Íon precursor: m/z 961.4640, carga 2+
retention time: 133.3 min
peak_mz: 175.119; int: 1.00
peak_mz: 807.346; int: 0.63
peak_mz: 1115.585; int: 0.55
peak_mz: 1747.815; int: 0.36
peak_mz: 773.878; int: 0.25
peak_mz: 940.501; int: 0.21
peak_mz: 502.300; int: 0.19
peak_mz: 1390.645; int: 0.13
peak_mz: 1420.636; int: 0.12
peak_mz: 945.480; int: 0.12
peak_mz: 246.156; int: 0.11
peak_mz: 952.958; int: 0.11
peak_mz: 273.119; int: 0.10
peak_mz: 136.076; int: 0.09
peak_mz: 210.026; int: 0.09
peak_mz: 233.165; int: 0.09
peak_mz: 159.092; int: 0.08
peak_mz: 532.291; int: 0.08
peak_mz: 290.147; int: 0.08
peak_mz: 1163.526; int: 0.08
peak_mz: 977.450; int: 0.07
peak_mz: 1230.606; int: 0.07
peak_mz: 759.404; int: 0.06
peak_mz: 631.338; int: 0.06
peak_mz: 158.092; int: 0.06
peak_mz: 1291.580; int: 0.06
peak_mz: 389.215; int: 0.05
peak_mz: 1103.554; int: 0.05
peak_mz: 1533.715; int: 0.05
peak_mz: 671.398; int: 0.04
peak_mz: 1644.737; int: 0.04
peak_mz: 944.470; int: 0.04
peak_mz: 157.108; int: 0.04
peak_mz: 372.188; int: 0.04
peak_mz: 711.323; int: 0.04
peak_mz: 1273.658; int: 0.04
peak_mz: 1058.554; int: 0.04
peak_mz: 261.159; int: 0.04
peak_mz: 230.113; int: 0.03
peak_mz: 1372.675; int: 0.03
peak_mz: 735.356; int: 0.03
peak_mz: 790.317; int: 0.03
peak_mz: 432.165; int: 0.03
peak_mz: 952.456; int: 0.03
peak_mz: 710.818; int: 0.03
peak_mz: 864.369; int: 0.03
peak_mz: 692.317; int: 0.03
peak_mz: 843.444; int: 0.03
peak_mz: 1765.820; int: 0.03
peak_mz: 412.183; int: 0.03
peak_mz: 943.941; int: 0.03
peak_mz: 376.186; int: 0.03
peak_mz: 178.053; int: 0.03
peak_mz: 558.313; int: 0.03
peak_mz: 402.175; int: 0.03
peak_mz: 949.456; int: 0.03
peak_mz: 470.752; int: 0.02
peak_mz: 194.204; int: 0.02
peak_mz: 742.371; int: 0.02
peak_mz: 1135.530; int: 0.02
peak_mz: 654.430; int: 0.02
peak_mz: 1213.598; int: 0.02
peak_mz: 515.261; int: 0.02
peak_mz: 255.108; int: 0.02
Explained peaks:
m/z 175.12: y1
m/z 290.15: y2
m/z 389.22: y3
m/z 502.30: y4
m/z 631.34: y5
m/z 759.40: y6
m/z 945.48: y7
m/z 1058.55: y8
m/z 1115.59: y9
m/z 1230.61: y10
m/z 1390.65: y11
m/z 773.88: y12^2
m/z 261.16: b2
m/z 376.19: b3
m/z 532.29: b4
m/z 692.32: b5
m/z 807.35: b6
m/z 864.37: b7
m/z 977.45: b8
m/z 1163.53: b9
m/z 1291.58: b10
m/z 1420.64: b11
m/z 710.82: b11^2
m/z 1533.72: b12
m/z 1747.82: b14
m/z 157.11: y1-18
m/z 158.09: y1-17
m/z 273.12: y2-17
m/z 372.19: y3-17
m/z 742.37: y6-17
m/z 1213.60: y10-17
m/z 1644.74: y13-17
m/z 515.26: b4-17
m/z 790.32: b6-17
m/z 233.17: a2
m/z 949.46: a8
m/z 1135.53: a9
m/z 952.46: prec-18^2
m/z 952.96: prec-17^2
m/z 432.17: internal DRC(cam)
m/z 159.09: immonium W
m/z 711.32: b11^2+i
Sequences that fit: {"LFDRC(cam)DGLWQELVDR": 0.99}
Modified residues: carbamidomethylation on C5; Monoisotopic mass: 1920.9152 Da; Precursor mass error: -0.9 ppm; Explained intensity: 83%; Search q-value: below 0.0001; From protein: Pentacotripeptide-repeat region of PRORP domain-containing protein (LtaPh_2904451, A0A640KL19); Protein positions: 282-296; Protein's organism: Leishmania tarentolae; Observed mass: 1920.913 Da

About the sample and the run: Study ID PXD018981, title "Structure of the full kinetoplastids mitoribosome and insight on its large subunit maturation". The study's record names Leishmania tarentolae and Trypanosoma cruzi cruzi. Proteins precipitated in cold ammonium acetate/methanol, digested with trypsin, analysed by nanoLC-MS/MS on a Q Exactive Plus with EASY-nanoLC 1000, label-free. The protease used was trypsin. Precursors were fragmented using HCD.